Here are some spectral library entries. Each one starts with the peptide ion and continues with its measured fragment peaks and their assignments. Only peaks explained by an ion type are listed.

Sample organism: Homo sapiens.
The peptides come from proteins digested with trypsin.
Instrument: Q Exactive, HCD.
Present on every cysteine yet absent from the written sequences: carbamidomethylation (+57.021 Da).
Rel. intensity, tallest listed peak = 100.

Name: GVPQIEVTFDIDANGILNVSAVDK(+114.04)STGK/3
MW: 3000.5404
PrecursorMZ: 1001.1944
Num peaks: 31
120.081 24 imm(F)
129.103 42 a2
130.087 8 y1-17
147.113 14 y1
157.098 9 b2
186.124 15 y2-18
204.135 17 y2
285.156 11 int(NGI)
305.182 14 y3
339.203 61 int(PQI)
344.147 9 int(DID)
358.136 13 int(DANG)
364.151 19 int(TFD)
382.209 9 b4
392.215 31 y4
467.299 10 a5
468.247 62 int(PQIE)
495.295 15 b5
567.316 51 int(PQIEV)
634.354 34 y5
668.366 17 int(PQIEVT)
723.407 8 b7
749.381 42 y6
848.450 28 y7
919.487 25 y8
1006.520 100 y9
1105.587 25 y10
1219.631 37 y11
1315.684 9 y12-17
1332.717 36 y12
1502.821 9 y14
Match confidence: very likely, 90%

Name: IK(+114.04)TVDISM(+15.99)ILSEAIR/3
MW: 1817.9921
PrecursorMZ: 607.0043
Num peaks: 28
102.056 8 imm(E)
158.093 6 y1-17
173.129 15 int(TV-28)
175.119 54 y1
183.113 9 int(TV-18)
201.124 27 int(TV)
217.065 11 int(SM(+15.99)-18)
217.082 9 int(SE)
235.075 14 int(SM(+15.99))
271.177 7 y2-17
288.119 9 int(SEA)
288.204 17 y2
316.151 6 int(TVD)
356.230 9 b2
359.241 25 y3
401.204 7 int(LSEA)
427.245 15 b7-18^2
488.284 18 y4
500.763 13 b8-18^2
575.317 100 y5
653.363 7 b5-18
671.375 29 b5
688.401 96 y6
784.459 21 b6
801.485 46 y7
871.496 7 b7
884.522 8 y8-64
1018.526 16 b8
Match confidence: near certain, 99%

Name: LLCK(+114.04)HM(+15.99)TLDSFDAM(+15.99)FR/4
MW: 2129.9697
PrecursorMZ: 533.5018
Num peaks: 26
110.072 6 imm(H)
120.081 100 imm(F)
133.043 5 imm(C(cam))
158.093 2 y1-17
175.119 12 y1
187.144 3 int(TL-28)
199.181 30 a2
203.067 2 int(DS)
215.139 2 int(TL)
227.176 9 b2
238.635 5 y4-64^2
263.103 4 int(FD)
270.634 4 y4^2
274.122 2 int(LC)
305.161 4 y2-17
322.188 16 y2
387.208 3 b3
405.226 10 y3-64
469.224 10 y3
476.263 19 y4-64
540.262 14 y4
591.290 21 y5-64
621.806 2 b9^2
637.276 3 y5-18
655.289 18 y5
665.323 3 b10^2
Match confidence: near certain, 99%

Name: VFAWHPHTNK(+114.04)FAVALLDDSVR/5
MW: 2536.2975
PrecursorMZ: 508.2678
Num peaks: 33
110.072 34 imm(H)
120.081 100 imm(F)
143.118 14 int(AV-28)
157.134 46 int(AL-28)
158.093 6 y1-17
159.092 14 imm(W)
171.113 13 int(AV)
175.119 39 y1
185.056 5 int(DS-18)
185.129 17 int(AL)
201.124 14 int(LD-28)
203.067 7 int(DS)
219.113 6 int(FA)
219.150 60 a2
229.119 12 int(LD)
231.062 6 int(DD)
235.119 9 int(HP)
242.150 7 int(AVA)
247.145 29 b2
257.161 7 y2-17
274.188 21 y2
318.182 14 b3
324.146 6 int(WH)
344.197 17 y3-17
361.220 59 y3
395.184 13 int(AWH)
476.248 55 y4
573.263 10 y5-18
591.275 93 y5
613.327 8 a5
641.322 7 b5
704.360 25 y6
775.890 8 b12^2
Match confidence: near certain, 99%

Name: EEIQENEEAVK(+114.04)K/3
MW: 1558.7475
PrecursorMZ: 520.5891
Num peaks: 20
101.072 23 imm(Q)
102.056 100 a1
129.103 36 y1-18
130.087 28 y1-17
147.113 48 y1
231.098 30 a2
241.082 74 b2-18
259.093 56 b2
354.165 32 b3-18
355.125 18 int(ENE-18)
371.192 29 int(EIQ)
371.241 16 y2-18
373.136 12 int(ENE)
389.252 86 y2
413.251 17 int(AVK(+114.04))
482.226 11 b4-18
488.321 54 y3
559.358 69 y4
585.794 19 y9-18^2
688.400 32 y5
Match confidence: near certain, 99%

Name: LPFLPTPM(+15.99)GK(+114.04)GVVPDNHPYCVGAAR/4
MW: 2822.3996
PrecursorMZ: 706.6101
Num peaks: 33
110.072 68 imm(H)
120.081 95 imm(F)
136.076 75 imm(Y)
171.113 18 int(PT-28)
171.150 27 int(VV-28)
175.119 36 y1
181.098 13 int(PT-18)
183.150 37 a2
199.108 13 int(PT)
199.144 14 int(VV)
211.145 40 b2
217.134 43 int(PF-28)
245.129 83 int(PF)
252.109 10 int(NH)
358.213 82 b3
374.215 12 y4
443.302 19 a4
447.220 24 y8^2
471.296 15 b4
572.772 31 y10^2
633.317 12 y6
678.810 100 y12^2
700.346 13 int(PM(+15.99)GK(+114.04)GV)
719.013 73 y19^3
728.352 30 y13^2
769.368 12 y14-17^2
785.050 15 y21^3
785.381 35 y21^3 13C
806.388 21 y15^2
822.742 15 y22^3
893.432 92 y8
1356.618 12 y12
1357.620 12 y12 13C
Match confidence: near certain, 99%